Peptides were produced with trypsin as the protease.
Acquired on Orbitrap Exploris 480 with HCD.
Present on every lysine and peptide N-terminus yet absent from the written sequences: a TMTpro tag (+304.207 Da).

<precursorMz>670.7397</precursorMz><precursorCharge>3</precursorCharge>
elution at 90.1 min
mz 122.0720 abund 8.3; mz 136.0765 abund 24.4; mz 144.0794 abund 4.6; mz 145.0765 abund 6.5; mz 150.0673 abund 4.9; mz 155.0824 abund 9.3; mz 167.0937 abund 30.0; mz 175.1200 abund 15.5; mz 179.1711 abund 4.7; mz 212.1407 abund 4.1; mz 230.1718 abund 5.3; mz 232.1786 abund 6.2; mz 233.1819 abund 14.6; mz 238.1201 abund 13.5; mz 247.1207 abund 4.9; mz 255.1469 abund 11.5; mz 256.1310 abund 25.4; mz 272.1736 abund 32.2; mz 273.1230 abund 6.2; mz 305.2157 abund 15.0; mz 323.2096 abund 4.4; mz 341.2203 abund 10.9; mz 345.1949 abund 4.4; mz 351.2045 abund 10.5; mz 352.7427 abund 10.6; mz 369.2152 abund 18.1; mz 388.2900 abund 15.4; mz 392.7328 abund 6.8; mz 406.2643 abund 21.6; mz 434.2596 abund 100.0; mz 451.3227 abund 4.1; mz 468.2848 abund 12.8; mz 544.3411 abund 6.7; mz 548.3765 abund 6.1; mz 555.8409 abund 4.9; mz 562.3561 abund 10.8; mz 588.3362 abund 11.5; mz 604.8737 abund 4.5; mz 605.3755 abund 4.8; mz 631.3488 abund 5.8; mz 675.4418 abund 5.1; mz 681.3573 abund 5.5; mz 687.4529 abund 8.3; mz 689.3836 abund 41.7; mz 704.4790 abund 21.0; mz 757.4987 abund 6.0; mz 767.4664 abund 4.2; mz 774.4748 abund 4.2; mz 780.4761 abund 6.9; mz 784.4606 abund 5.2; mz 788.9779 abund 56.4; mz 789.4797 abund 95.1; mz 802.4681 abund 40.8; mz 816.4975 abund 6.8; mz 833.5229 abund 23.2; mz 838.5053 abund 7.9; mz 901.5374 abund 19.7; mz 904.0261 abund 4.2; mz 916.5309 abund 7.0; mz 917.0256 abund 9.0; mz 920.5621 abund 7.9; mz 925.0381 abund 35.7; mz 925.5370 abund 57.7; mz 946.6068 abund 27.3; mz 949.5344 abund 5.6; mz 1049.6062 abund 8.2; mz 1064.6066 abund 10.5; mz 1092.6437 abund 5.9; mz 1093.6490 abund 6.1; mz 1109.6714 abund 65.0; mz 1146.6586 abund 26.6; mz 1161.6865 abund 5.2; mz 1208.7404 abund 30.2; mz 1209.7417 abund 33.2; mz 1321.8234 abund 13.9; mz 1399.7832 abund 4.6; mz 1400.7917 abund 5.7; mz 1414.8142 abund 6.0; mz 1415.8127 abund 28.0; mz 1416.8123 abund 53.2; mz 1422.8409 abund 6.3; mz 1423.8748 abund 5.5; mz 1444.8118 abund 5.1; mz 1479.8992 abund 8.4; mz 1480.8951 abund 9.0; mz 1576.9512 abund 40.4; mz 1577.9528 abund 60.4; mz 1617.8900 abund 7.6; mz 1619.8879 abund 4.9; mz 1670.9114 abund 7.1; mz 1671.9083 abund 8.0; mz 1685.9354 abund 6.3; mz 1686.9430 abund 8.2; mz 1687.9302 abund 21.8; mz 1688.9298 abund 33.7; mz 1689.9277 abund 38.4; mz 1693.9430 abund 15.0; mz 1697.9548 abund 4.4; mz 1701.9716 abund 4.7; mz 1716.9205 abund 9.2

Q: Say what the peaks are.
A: 175.1200 [y1], 272.1736 [y2], 704.4790 [y3], 352.7427 [y3²⁺], 833.5229 [y4], 946.6068 [y5], 1109.6714 [y6], 1208.7404 [y7], 604.8737 [y7²⁺], 1321.8234 [y8], 1479.8992 [y10], 1576.9512 [y11], 788.9779 [y11²⁺], 434.2596 [b1], 588.3362 [b3], 689.3836 [b4], 802.4681 [b5], 901.5374 [b6], 1064.6066 [b7], 255.1469 [y2-NH3], 687.4529 [y3-NH3], 816.4975 [y4-NH3], 1092.6437 [y6-NH3], 784.4606 [b5-H2O], 406.2643 [a1], 774.4748 [a5], 155.0824 [PG internal], 238.1201 [PGT-H2O internal], 256.1310 [PGT internal], 369.2152 [PGTL internal], 468.2848 [PGTLV internal], 544.3411 [EK-H2O internal], 562.3561 [EK internal], 631.3488 [PGTLVY internal], 675.4418 [IEK internal], 838.5053 [YIEK internal], 136.0765 [immonium Y], 305.2157 [cleaved tag], 605.3755 [y7²⁺ 13C], 789.4797 [y11²⁺ 13C], 1093.6490 [y6-NH3 13C], 1209.7417 [y7 13C], 1480.8951 [y10 13C], 1577.9528 [y11 13C]

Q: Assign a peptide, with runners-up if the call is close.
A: EPGTLVYIEKPR
Reliability: 99%

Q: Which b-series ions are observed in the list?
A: b1, b3, b4, b5, b6 and b7.

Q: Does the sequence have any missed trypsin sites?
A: No missed cleavages.

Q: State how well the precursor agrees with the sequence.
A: The computed m/z is 670.7342; the error is therefore +8.3 ppm.